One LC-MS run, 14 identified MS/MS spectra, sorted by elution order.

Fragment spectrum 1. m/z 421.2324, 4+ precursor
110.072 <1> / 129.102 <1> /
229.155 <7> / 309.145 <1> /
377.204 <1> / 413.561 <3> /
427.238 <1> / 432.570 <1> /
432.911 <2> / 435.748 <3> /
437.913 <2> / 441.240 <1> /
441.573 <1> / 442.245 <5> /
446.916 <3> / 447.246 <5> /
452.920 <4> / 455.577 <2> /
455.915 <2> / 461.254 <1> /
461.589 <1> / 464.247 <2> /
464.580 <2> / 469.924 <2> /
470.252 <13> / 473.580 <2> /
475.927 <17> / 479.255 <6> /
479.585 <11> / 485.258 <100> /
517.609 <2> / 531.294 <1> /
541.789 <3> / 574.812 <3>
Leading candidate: ESRKRAAAPDRTNPL
Estimated probability: 0.90
Mass error: -0.9 ppm
Share of listed intensity explained: 58%
Bonds covered: 6 of 14
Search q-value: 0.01
Ions assigned: y2 at 229.155, b11+++ at 413.561, b8-NH3++ at 427.238, b8++ at 435.748, b12+++ at 447.246, b13+++ at 485.258, b14+++ at 517.609, b10++ at 541.789

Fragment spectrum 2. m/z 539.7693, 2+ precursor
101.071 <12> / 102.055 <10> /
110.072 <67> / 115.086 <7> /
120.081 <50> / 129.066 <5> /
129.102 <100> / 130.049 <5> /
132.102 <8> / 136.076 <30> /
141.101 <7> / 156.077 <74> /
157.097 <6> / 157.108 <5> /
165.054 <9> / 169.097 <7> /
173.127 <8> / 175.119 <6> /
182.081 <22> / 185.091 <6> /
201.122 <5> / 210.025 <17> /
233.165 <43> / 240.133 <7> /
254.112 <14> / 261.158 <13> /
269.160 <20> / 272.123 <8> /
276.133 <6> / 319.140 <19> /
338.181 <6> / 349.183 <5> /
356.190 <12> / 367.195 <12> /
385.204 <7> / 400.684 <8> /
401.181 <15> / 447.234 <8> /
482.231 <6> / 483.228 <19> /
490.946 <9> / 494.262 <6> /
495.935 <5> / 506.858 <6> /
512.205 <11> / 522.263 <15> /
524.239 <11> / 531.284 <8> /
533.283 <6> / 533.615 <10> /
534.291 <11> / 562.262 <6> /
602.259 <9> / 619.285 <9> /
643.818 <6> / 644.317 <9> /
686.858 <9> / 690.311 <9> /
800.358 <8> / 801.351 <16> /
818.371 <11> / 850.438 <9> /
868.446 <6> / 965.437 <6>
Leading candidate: LFQQDKHY
Estimated probability: 0.99
Mass error: -0.3 ppm
Share of listed intensity explained: 40%
Bonds covered: 7 of 7
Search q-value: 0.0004
Ions assigned: Imm-Q at 101.071, Imm-H at 110.072, Imm-F at 120.081, Imm-Y at 136.076, y1 at 182.081, a2 at 233.165, b2 at 261.158, y2 at 319.140, y6-H2O++ at 400.684, y6-NH3++ at 401.181, y3 at 447.234, y7++ at 483.228, y4 at 562.262, y5 at 690.311, y6-H2O at 800.358, y6-NH3 at 801.351, y6 at 818.371, y7 at 965.437

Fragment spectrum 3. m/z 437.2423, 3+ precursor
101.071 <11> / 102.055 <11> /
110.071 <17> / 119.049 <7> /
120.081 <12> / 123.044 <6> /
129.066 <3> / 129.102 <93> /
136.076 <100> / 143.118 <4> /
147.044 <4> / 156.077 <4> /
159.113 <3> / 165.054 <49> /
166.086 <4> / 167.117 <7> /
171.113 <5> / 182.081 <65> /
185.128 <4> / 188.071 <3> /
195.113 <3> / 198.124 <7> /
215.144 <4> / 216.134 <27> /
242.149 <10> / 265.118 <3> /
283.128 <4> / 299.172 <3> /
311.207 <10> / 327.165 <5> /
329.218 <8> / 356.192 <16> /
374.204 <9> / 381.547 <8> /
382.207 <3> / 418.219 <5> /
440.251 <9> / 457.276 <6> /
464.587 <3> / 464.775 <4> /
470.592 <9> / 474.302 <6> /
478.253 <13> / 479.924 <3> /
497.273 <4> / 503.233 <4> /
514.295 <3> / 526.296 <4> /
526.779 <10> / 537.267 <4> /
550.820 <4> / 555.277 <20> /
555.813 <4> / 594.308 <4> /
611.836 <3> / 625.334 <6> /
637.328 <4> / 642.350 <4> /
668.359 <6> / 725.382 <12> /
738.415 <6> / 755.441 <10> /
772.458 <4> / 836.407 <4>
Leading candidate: SKLQQGIKSGTY
Estimated probability: 0.99
Mass error: +1.0 ppm
Share of listed intensity explained: 52%
Bonds covered: 9 of 11
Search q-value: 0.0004
Ions assigned: Imm-Q at 101.071, Imm-Y at 136.076, internal GI-CO at 143.118, internal GI at 171.113, y1 at 182.081, b2-H2O at 198.124, b2 at 216.134, internal LQ at 242.149, y2-H2O at 265.118, y2 at 283.128, internal QGI at 299.172, b3-H2O at 311.207, b3 at 329.218, internal KSGT at 374.204, y8-H2O++ at 418.219, b4-NH3 at 440.251, b4 at 457.276, b10++ at 514.295, y5-H2O at 537.267, y5 at 555.277, b11-H2O++ at 555.813, y11++ at 611.836, b6-NH3 at 625.334, b6 at 642.350, y6 at 668.359, y7 at 725.382, b7-NH3 at 738.415, b7 at 755.441, y8-NH3 at 836.407

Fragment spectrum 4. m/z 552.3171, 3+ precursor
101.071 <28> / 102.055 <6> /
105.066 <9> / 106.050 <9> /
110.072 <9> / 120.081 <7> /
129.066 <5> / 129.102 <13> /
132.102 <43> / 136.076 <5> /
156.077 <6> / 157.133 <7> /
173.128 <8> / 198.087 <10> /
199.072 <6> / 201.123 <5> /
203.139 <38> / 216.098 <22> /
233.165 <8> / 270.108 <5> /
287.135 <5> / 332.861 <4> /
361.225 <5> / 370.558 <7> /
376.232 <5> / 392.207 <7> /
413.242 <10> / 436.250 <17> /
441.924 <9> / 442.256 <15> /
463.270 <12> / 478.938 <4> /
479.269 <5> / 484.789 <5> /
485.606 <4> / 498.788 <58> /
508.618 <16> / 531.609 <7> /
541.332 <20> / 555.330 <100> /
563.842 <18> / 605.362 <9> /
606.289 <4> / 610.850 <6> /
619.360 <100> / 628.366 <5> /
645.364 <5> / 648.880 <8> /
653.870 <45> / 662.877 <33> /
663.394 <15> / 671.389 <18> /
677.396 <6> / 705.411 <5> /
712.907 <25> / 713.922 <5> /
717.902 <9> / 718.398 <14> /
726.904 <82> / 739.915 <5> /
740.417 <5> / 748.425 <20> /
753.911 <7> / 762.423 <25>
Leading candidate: NRRKAAVEALQSQAL
Estimated probability: 0.99
Mass error: +1.2 ppm
Share of listed intensity explained: 63%
Bonds covered: 7 of 14
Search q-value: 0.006
Ions assigned: Imm-Q at 101.071, Imm-E at 102.055, y1 at 132.102, internal QS-H2O at 198.087, y2 at 203.139, internal QS at 216.098, internal SQA at 287.135, internal VEAL at 413.242, b8++ at 463.270, b9++ at 498.788, b10++ at 555.330, b11-NH3++ at 610.850, b11++ at 619.360, b12-H2O++ at 653.870, b12++ at 662.877, b13-H2O++ at 717.902, b13-NH3++ at 718.398, b13++ at 726.904, b14-NH3++ at 753.911, b14++ at 762.423

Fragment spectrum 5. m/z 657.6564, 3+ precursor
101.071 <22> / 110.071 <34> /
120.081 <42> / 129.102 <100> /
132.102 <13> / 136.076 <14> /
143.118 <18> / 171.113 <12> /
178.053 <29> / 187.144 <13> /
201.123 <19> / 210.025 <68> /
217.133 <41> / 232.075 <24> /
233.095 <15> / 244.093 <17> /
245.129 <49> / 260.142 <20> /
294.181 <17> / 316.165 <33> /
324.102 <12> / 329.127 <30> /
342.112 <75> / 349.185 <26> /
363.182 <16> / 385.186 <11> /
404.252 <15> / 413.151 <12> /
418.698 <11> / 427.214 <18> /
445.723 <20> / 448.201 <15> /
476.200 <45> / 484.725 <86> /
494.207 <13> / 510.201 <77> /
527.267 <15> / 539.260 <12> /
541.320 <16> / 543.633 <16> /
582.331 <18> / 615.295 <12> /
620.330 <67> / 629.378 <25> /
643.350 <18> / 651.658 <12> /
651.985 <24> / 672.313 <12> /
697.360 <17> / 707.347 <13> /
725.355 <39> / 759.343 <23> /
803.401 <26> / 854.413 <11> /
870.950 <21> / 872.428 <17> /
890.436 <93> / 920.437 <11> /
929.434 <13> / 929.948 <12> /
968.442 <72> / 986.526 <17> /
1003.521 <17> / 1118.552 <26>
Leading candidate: KGHTDSVQDISFDHSGKL
Estimated probability: 0.99
Mass error: -1.0 ppm
Share of listed intensity explained: 38%
Bonds covered: 8 of 17
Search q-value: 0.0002
Ions assigned: Imm-Q at 101.071, Imm-H at 110.071, Imm-F at 120.081, y1 at 132.102, b7++ at 363.182, y4 at 404.252, b8-NH3++ at 418.698, b8++ at 427.214, y8++ at 445.723, b9++ at 484.725, b5 at 539.260, y11-NH3++ at 615.295, precursor-H2O+++ at 651.658, precursor-NH3+++ at 651.985, a7 at 697.360, b7-H2O at 707.347, b7 at 725.355, y7 at 803.401, y8-H2O at 872.428, y8 at 890.436, b17++ at 920.437, b9 at 968.442, y9 at 1003.521, y10 at 1118.552

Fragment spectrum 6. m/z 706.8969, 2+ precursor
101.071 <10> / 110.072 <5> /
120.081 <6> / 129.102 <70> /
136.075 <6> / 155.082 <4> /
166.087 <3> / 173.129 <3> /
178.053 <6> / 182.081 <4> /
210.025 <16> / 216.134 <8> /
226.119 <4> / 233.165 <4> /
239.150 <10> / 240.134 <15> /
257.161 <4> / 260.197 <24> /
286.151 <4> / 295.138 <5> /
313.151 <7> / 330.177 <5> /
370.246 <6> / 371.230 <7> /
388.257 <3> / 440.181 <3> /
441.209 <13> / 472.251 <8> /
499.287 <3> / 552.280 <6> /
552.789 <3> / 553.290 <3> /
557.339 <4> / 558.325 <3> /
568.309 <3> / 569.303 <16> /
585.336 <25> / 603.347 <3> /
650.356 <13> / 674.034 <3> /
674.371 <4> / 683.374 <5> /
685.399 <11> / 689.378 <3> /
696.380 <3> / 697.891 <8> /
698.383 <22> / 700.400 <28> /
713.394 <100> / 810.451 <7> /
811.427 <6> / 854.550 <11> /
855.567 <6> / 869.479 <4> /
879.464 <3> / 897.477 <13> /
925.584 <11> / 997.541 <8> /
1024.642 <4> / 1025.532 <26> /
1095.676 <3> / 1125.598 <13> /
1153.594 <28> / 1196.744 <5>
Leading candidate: [Acetyl]-SRSVLQPSQQKL
Estimated probability: 0.99
Mass error: +0.7 ppm
Share of listed intensity explained: 63%
Bonds covered: 8 of 11
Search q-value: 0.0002
Ions assigned: Imm-Q at 101.071, internal QP at 226.119, internal QK at 257.161, y2 at 260.197, b2 at 286.151, internal QPS-H2O at 295.138, internal QPS at 313.151, y3-H2O at 370.246, y3-NH3 at 371.230, y3 at 388.257, internal QPSQ at 441.209, b4 at 472.251, y4-NH3 at 499.287, a5 at 557.339, b5-NH3 at 568.309, internal PSQQK at 569.303, b5 at 585.336, y5 at 603.347, y6-NH3 at 683.374, a6 at 685.399, precursor-H2O++ at 697.891, precursor-NH3++ at 698.383, y6 at 700.400, b6 at 713.394, b7 at 810.451, y7-NH3 at 811.427, a8 at 869.479, b8-H2O at 879.464, b8 at 897.477, a9 at 997.541, b9 at 1025.532, a10 at 1125.598, b10 at 1153.594

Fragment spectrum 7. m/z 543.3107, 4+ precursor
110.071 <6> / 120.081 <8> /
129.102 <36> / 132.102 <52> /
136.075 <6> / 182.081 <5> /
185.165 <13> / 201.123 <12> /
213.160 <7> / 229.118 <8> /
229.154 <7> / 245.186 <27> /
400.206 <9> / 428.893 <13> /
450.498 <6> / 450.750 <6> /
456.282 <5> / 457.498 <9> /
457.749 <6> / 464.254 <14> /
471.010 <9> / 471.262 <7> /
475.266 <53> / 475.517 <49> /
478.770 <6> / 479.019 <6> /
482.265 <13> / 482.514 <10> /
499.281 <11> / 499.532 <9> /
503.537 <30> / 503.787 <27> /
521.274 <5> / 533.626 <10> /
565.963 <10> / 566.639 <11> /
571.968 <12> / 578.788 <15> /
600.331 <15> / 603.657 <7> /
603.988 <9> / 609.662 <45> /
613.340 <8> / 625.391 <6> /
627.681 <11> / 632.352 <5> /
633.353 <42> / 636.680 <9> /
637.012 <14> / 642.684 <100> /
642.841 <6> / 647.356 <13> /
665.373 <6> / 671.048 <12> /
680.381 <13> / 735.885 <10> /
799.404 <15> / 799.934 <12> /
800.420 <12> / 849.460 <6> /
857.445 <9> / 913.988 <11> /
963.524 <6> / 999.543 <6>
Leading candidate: RQKAEADKNDKSVKDLVIL
Estimated probability: 0.99
Mass error: +0.9 ppm
Share of listed intensity explained: 46%
Bonds covered: 12 of 18
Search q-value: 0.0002
Ions assigned: y1 at 132.102, internal LV-CO at 185.165, internal DL-CO at 201.123, internal LV at 213.160, internal DL at 229.118, y2 at 245.186, b7++ at 400.206, b11+++ at 428.893, internal VKDL at 456.282, b8++ at 464.254, b9++ at 521.274, b14+++ at 533.626, b15+++ at 571.968, b10++ at 578.788, b16+++ at 609.662, b5 at 613.340, b17+++ at 642.684, b11++ at 642.841, b18+++ at 680.381, b13++ at 735.885, b7 at 799.404, b14++ at 799.934, b15++ at 857.445, b16++ at 913.988, b17++ at 963.524

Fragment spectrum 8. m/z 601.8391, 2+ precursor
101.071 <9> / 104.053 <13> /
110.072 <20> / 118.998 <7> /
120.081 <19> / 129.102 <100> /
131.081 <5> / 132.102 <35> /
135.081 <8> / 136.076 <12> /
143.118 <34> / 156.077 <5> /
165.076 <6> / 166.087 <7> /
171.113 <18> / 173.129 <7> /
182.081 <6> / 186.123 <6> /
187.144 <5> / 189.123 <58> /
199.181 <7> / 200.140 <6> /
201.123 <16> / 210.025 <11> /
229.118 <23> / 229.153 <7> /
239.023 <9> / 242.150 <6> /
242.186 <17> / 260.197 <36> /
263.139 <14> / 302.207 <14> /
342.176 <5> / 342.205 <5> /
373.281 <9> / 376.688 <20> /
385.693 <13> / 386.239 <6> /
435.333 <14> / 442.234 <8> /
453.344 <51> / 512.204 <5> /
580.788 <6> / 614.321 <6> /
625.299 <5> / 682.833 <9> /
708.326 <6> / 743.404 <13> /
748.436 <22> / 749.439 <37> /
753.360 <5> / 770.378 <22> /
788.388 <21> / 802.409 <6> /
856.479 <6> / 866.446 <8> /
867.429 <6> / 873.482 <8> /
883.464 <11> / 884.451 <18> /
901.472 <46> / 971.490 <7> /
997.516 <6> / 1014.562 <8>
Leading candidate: SAKVNNSSLIGL
Estimated probability: 0.99
Mass error: -2.5 ppm
Share of listed intensity explained: 31%
Bonds covered: 6 of 11
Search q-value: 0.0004
Ions assigned: a2 at 131.081, y1 at 132.102, y2-H2O at 171.113, y2 at 189.123, y3 at 302.207, b7-H2O++ at 342.176, b8-H2O++ at 385.693, b4 at 386.239, b9-H2O++ at 442.234, b6 at 614.321, b8-H2O at 770.378, b8 at 788.388, a9 at 873.482, b9-H2O at 883.464, b9-NH3 at 884.451, b9 at 901.472, b10 at 1014.562

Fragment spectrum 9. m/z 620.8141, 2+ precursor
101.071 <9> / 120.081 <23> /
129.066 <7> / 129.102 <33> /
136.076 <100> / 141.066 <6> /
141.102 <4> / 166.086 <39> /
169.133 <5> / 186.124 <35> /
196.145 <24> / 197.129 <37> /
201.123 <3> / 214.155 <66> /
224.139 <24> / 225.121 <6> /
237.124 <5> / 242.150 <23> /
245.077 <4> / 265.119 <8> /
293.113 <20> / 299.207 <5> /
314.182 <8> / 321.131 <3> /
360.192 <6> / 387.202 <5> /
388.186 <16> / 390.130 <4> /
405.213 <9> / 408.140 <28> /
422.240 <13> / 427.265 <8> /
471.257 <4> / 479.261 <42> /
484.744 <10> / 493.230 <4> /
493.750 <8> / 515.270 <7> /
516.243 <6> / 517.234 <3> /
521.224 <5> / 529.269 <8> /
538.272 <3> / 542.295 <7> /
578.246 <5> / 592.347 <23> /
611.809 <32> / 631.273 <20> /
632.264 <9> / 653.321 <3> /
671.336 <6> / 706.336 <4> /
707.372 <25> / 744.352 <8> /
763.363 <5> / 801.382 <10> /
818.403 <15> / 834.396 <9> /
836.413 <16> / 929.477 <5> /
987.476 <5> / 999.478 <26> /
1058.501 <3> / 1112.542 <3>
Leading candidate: QLYEDIGKGAF
Estimated probability: 0.99
Mass error: +0.1 ppm
Share of listed intensity explained: 77%
Bonds covered: 8 of 10
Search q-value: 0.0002
Ions assigned: a1 at 101.071, Imm-F at 120.081, internal GA at 129.066, Imm-Y at 136.076, y1 at 166.086, internal GK at 186.124, a2 at 214.155, b2-H2O at 224.139, b2-NH3 at 225.121, y2 at 237.124, b2 at 242.150, internal ED at 245.077, internal YE-CO at 265.119, internal YE at 293.113, internal IGK at 299.207, internal GKGA at 314.182, b3-H2O at 387.202, b3-NH3 at 388.186, internal YED-H2O at 390.130, b3 at 405.213, internal YED at 408.140, y4 at 422.240, y5 at 479.261, b9-H2O++ at 493.750, b4-H2O at 516.243, b4-NH3 at 517.234, internal LYED at 521.224, b10-H2O++ at 529.269, b10++ at 538.272, y6 at 592.347, precursor-H2O++ at 611.809, b5-H2O at 631.273, y7 at 707.372, b6-H2O at 744.352, b7-H2O at 801.382, y8-H2O at 818.403, y8 at 836.413, b8-H2O at 929.477, b9-NH3 at 987.476, y9 at 999.478

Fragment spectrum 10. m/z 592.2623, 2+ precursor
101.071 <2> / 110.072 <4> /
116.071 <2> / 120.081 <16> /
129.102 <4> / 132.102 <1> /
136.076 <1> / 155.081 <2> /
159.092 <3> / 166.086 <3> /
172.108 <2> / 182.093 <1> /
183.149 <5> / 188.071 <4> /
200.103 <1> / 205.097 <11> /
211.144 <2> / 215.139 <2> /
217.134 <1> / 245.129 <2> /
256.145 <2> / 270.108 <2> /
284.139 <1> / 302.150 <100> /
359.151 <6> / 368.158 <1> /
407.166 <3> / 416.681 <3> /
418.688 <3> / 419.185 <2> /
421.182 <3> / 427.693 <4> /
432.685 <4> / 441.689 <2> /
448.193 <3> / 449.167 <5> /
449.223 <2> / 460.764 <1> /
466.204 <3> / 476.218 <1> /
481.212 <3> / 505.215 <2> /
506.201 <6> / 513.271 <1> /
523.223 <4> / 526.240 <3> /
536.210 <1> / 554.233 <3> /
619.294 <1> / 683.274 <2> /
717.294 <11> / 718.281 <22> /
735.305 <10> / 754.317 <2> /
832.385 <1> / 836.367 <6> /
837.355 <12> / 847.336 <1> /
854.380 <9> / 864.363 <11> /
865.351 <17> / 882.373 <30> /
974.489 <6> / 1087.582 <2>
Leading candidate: QAEHGPDFPW
Estimated probability: 0.99
Mass error: +0.5 ppm
Share of listed intensity explained: 78%
Bonds covered: 6 of 9
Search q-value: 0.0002
Ions assigned: a1 at 101.071, Imm-H at 110.072, Imm-F at 120.081, internal GP at 155.081, Imm-W at 159.092, a2 at 172.108, b2-H2O at 182.093, b2 at 200.103, y1 at 205.097, internal FP-CO at 217.134, internal FP at 245.129, internal GPD at 270.108, y2-H2O at 284.139, y2 at 302.150, b7-H2O++ at 359.151, b7++ at 368.158, internal HGPD at 407.166, y7-H2O++ at 419.185, internal EHGP at 421.182, b8-H2O++ at 432.685, b8++ at 441.689, b4-H2O at 448.193, y3 at 449.223, b4 at 466.204, b9-H2O++ at 481.212, b5-H2O at 505.215, b5-NH3 at 506.201, b5 at 523.223, b7-H2O at 717.294, b7-NH3 at 718.281, b7 at 735.305, a8 at 854.380, b8-H2O at 864.363, b8-NH3 at 865.351, b8 at 882.373

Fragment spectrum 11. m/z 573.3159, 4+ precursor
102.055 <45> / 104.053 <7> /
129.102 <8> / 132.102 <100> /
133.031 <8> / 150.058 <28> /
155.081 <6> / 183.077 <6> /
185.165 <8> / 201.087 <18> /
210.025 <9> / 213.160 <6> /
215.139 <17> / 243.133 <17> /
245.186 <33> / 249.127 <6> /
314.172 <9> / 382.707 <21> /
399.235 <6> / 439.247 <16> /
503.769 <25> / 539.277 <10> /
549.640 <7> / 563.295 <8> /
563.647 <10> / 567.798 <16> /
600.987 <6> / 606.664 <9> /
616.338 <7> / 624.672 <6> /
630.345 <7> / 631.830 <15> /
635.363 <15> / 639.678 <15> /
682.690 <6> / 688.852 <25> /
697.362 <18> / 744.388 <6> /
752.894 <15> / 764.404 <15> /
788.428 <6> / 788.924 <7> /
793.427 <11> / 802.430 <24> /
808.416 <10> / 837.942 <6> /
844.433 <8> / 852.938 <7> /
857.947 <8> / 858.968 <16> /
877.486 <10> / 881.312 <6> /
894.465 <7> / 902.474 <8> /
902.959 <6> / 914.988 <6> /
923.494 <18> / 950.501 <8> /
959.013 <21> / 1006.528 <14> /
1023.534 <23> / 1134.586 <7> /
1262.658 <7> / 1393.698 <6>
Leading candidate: IERVHELEQQNKVLEAELL
Estimated probability: 0.99
Mass error: +0.7 ppm
Share of listed intensity explained: 72%
Bonds covered: 16 of 18
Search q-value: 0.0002
Ions assigned: Imm-E at 102.055, y1 at 132.102, internal EA-H2O at 183.077, internal VL-CO at 185.165, internal EA at 201.087, internal VL at 213.160, a2 at 215.139, b2 at 243.133, y2 at 245.186, internal LEA at 314.172, b6++ at 382.707, b3 at 399.235, b7++ at 439.247, b8++ at 503.769, b9++ at 567.798, b10++ at 631.830, b5 at 635.363, b16+++ at 639.678, b17+++ at 682.690, b11++ at 688.852, b12-NH3++ at 744.388, b12++ at 752.894, b6 at 764.404, b13-H2O++ at 793.427, b13++ at 802.430, b14++ at 858.968, b7 at 877.486, b15-NH3++ at 914.988, b15++ at 923.494, b16-NH3++ at 950.501, b16++ at 959.013, b8 at 1006.528, b17++ at 1023.534, b9 at 1134.586, b10 at 1262.658

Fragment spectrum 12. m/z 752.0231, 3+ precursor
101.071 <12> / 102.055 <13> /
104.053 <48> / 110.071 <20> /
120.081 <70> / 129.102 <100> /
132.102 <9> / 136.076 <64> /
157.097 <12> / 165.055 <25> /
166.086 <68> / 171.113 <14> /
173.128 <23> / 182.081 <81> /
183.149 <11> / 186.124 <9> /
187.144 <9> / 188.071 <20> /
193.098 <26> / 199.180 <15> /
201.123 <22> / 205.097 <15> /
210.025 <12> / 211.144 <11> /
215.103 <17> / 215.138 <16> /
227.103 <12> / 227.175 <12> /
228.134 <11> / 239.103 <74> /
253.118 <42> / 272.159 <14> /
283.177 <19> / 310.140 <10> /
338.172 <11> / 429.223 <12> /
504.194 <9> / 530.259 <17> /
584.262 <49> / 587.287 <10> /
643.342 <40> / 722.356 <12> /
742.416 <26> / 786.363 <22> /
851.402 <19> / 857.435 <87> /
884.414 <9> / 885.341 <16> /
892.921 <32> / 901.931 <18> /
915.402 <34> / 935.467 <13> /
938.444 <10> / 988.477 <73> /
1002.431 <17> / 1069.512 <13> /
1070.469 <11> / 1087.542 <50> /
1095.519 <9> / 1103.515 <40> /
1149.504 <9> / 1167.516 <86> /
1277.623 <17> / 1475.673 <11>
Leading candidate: KSGDAAIVDMVPGKPM[Oxidation]C[Carbamidomethyl]VESF
Estimated probability: 0.99
Mass error: -0.2 ppm
Share of listed intensity explained: 47%
Bonds covered: 10 of 20
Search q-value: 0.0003
Ions assigned: Imm-E at 102.055, Imm-M at 104.053, Imm-F at 120.081, y1 at 166.086, internal GK at 186.124, internal VD at 215.103, y2 at 253.118, internal PGK at 283.177, b9++ at 429.223, internal PM[Oxidation]C[Carbamidomethyl]V at 504.194, b6 at 530.259, y10++ at 584.262, b7 at 643.342, b8 at 742.416, b9 at 857.435, y7 at 885.341, b10 at 988.477, y9 at 1070.469, b11 at 1087.542, y10-CH4SO at 1103.515, y10-H2O at 1149.504, y10 at 1167.516

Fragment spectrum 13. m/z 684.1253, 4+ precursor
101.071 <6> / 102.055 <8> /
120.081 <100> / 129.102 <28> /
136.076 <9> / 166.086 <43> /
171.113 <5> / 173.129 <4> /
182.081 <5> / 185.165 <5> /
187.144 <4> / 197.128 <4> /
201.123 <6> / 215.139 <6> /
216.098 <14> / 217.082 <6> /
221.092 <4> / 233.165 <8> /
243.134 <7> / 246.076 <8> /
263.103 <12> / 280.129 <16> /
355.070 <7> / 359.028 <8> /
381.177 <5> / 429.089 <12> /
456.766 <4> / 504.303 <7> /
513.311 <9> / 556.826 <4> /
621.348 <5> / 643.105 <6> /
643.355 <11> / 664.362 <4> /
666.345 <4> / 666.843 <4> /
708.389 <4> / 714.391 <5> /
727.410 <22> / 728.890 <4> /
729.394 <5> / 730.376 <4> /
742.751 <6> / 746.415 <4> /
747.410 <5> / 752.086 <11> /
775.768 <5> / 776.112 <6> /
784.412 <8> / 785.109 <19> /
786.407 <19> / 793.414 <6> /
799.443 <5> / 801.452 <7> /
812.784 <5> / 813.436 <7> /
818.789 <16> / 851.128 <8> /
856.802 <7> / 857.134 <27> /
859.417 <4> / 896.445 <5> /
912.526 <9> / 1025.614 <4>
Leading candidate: LGTIRADGKISEQSDAKLKEIVTNF
Estimated probability: 0.99
Mass error: +0.5 ppm
Share of listed intensity explained: 62%
Bonds covered: 13 of 24
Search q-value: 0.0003
Ions assigned: Imm-Q at 101.071, Imm-E at 102.055, Imm-F at 120.081, y1 at 166.086, b2 at 171.113, internal IS-CO at 173.129, internal TI-CO at 187.144, internal TI-H2O at 197.128, internal IS at 201.123, internal TI at 215.139, internal QS at 216.098, internal SE at 217.082, internal EI at 243.134, y2-NH3 at 263.103, y2 at 280.129, y3 at 381.177, b9++ at 456.766, b10-H2O++ at 504.303, b10++ at 513.311, b11++ at 556.826, b12++ at 621.348, b20+++ at 714.391, b7 at 727.410, b14++ at 728.890, b14++ isotope at 729.394, b21+++ at 752.086, b22+++ at 785.109, b15++ at 786.407, b23+++ at 818.789, b24+++ at 856.802, b9 at 912.526, b10 at 1025.614

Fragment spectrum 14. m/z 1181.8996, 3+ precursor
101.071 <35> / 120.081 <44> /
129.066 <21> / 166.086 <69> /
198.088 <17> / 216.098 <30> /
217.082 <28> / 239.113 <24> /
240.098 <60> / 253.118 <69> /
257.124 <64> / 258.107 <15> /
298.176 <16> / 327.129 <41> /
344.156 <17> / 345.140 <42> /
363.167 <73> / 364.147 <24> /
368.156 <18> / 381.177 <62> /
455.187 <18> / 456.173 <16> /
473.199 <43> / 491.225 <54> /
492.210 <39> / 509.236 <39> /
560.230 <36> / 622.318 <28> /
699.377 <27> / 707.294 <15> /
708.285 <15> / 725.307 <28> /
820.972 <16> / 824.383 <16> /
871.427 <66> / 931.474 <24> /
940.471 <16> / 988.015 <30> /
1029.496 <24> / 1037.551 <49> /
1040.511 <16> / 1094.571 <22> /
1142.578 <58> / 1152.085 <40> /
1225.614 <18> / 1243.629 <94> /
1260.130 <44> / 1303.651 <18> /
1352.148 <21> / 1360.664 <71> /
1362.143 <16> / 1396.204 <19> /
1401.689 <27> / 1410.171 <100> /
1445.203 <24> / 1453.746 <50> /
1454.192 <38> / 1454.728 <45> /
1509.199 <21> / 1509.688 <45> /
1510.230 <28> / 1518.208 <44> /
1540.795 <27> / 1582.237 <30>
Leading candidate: SSPARSLGDTGITPLSPSHIVNDTDSNVSEQQSF
Estimated probability: 0.99
Mass error: +0.2 ppm
Share of listed intensity explained: 72%
Bonds covered: 18 of 33
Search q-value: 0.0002
Ions assigned: Imm-Q at 101.071, Imm-F at 120.081, y1 at 166.086, internal QS-H2O at 198.088, internal QS at 216.098, internal DT at 217.082, internal EQ-H2O at 240.098, y2 at 253.118, internal QQ at 257.124, internal EQ at 258.107, internal PLS at 298.176, internal SEQ-H2O at 327.129, internal QQS at 344.156, internal SEQ at 345.140, y3-H2O at 363.167, y3-NH3 at 364.147, y3 at 381.177, internal SEQQ at 473.199, y4-H2O at 491.225, y4-NH3 at 492.210, y4 at 509.236, b13++ at 622.318, b7 at 699.377, y6-H2O at 707.294, y6-NH3 at 708.285, y6 at 725.307, y7 at 824.383, b9 at 871.427, b19++ at 931.474, b20++ at 988.015, b11 at 1029.496, b21++ at 1037.551, b22++ at 1094.571, b12 at 1142.578, b23++ at 1152.085, b13-H2O at 1225.614, b13 at 1243.629, b25++ at 1260.130, b27-NH3++ at 1352.148, b27++ at 1360.664, b28-NH3++ at 1401.689, b29-NH3++ at 1445.203, b16 at 1540.795

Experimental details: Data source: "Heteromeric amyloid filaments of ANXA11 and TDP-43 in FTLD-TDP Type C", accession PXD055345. Material from Homo sapiens was analysed. Experimental condition: material: prefrontal cortex, sarkosyl-insoluble filament extract; clinical group: FTLD-TDP type C; extract: sarkosyl-insoluble, chymotrypsin digest; fraction: 3. Digest: chymotrypsin. The measurements used Q Exactive Plus as the mass spectrometer and HCD for fragmentation.